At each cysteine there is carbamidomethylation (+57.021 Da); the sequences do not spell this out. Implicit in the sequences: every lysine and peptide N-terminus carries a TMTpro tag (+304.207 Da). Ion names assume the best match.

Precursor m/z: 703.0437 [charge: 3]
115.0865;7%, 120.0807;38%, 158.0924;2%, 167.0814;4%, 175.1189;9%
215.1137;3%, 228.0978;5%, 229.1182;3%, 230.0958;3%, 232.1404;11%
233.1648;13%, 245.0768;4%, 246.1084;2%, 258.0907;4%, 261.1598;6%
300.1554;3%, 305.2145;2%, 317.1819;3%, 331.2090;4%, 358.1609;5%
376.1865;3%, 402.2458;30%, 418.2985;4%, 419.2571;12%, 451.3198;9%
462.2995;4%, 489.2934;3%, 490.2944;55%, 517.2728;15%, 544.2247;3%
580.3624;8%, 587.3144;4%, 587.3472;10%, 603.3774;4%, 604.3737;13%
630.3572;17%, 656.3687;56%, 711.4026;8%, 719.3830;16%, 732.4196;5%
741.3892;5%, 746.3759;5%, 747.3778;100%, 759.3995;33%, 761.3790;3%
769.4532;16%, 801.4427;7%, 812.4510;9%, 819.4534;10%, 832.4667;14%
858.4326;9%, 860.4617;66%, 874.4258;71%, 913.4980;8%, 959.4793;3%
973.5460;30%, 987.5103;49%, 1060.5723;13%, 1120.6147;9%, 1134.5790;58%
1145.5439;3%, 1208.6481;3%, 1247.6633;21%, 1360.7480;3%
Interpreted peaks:
m/z 120.08: imm. F
m/z 158.09: y1-17
m/z 175.12: y1
m/z 215.11: y2-17
m/z 229.12: int(ID)
m/z 230.10: int(PC-28)
m/z 232.14: y2
m/z 233.16: int(LF-28)
m/z 245.08: int(DE)
m/z 258.09: int(PC)
m/z 261.16: int(LF)
m/z 300.16: int(IDA)
m/z 305.21: whole tag
m/z 331.21: y3
m/z 358.16: int(IDE)
m/z 376.19: int(FID)
m/z 402.25: y4
m/z 419.26: b1
m/z 462.30: a2
m/z 490.29: b2
m/z 517.27: y5
m/z 587.35: b3
m/z 630.36: y6
m/z 719.38: a4
m/z 741.39: y7-18
m/z 747.38: b4
m/z 759.40: y7
m/z 832.47: a5
m/z 860.46: b5
m/z 874.43: y8
m/z 973.55: b6
m/z 987.51: y9
m/z 1120.61: b7
m/z 1134.58: y10
m/z 1247.66: y11
m/z 1360.75: y12
Potential peptides:
1. NAPCILFIDEIDAVGR [99%]
Mods: only the fixed ones
Mass error: -0.5 ppm
Intensity explained: 76%
Protein match: AFG3 like matrix AAA peptidase subunit 2 (Afg3l2, F1LN92)
Stretches of unproven order: none

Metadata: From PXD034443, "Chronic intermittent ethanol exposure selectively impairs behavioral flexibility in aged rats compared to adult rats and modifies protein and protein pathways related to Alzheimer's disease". The sample was prepared from Rattus norvegicus. Recorded for this sample: material: hippocampus; time: aged (70 weeks old at start); tmt mix: ethanol gavage and water gavage rats; fraction: 1. The proteins underwent trypsin digestion. The instrument used was Q Exactive HF.